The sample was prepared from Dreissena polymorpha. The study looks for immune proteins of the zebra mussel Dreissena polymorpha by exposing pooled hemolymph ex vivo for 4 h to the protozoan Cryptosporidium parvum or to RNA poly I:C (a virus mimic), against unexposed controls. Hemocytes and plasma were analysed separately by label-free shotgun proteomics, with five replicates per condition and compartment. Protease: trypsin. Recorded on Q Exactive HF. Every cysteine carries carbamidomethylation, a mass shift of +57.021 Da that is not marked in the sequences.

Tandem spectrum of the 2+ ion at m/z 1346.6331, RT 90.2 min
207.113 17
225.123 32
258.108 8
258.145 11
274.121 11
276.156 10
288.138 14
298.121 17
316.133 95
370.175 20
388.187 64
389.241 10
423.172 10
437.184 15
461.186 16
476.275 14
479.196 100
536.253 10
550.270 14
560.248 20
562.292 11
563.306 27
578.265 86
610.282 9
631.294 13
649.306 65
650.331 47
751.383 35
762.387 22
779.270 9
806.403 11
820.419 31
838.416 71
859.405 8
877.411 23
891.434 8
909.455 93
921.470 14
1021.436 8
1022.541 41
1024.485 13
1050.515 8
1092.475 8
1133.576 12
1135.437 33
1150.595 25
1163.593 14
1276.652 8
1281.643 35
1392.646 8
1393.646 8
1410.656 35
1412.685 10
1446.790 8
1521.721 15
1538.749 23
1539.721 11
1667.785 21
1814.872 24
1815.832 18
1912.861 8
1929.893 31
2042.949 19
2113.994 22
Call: no reliable match